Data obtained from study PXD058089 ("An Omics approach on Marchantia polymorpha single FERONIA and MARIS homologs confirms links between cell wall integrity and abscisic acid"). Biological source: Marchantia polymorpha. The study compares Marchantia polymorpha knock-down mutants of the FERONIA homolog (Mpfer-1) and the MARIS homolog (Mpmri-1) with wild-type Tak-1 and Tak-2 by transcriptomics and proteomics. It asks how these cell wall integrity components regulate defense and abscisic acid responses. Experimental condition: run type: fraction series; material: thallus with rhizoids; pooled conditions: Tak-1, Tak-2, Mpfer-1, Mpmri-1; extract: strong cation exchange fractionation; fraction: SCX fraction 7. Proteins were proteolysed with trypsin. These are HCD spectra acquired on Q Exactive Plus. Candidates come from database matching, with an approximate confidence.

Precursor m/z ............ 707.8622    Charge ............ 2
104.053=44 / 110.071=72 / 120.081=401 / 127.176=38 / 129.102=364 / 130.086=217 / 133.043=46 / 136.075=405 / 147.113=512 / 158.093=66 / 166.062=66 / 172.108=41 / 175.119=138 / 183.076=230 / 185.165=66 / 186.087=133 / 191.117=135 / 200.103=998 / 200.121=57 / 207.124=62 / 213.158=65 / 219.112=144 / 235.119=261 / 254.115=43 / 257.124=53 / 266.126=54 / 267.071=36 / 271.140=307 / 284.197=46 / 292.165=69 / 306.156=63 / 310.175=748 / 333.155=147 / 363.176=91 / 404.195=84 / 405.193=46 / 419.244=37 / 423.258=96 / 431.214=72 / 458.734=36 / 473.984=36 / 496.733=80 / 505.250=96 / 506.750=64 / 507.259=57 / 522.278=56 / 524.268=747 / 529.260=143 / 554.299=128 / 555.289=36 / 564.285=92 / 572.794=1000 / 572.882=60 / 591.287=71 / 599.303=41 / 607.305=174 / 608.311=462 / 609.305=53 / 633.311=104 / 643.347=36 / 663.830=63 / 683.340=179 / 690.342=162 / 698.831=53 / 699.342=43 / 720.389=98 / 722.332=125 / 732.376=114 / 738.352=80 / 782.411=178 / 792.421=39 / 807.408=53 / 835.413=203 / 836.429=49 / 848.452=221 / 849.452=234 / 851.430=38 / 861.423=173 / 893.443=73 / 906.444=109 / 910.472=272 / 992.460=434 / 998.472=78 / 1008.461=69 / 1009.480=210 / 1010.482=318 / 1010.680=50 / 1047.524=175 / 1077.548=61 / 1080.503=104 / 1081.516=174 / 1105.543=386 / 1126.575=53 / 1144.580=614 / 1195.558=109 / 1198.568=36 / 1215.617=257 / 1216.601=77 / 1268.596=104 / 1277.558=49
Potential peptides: {"AQAPHQVEMIYK": "99%"}
Modified residues: none
Theoretical neutral mass: 1413.7075 Da
Error: +1.7 ppm
Matched intensity: 68%
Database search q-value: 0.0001
Observed mass: 1413.710 Da
Fragment assignments: immonium M = 104.053, immonium H = 110.071, y(1)-18 = 129.102, y(1)-17 = 130.086, immonium Y = 136.075, y(1) = 147.113, a(2) = 172.108, b(2)-17 = 183.076, b(2) = 200.103, int. PH-28 = 207.124, int. PH = 235.119, b(3)-17 = 254.115, int. HQ = 266.126, b(3) = 271.140, y(2)-18 = 292.165, int. APH = 306.156, y(2) = 310.175, int. PHQ = 363.176, y(3) = 423.258, b(8)^2+ = 431.214, b(9)^2+ = 496.733, b(5) = 505.250, y(8)^2+ = 524.268, y(4) = 554.299, y(9)-17^2+ = 564.285, y(9)^2+ = 572.794, int. PHQVE = 591.287, y(10)-18^2+ = 599.303, y(10)^2+ = 608.311, b(6) = 633.311, y(11)-17^2+ = 663.830, y(5) = 683.340, prec-17^2+ = 699.342, int. PHQVEM = 722.332, b(7) = 732.376, y(6) = 782.411, b(8) = 861.423, y(7)-17 = 893.443, y(7) = 910.472, b(9) = 992.460, y(8) = 1047.524, a(10) = 1077.548, b(10) = 1105.543, y(9)-18 = 1126.575, y(9) = 1144.580, y(10) = 1215.617, b(11) = 1268.596
Probably co-isolated: FANAC(cam)GAITTTER [z=2] - y(1) = 175.119, b(2) = 219.112, b(3) = 333.155, b(4) = 404.195, y(5) = 607.305, y(6) = 720.389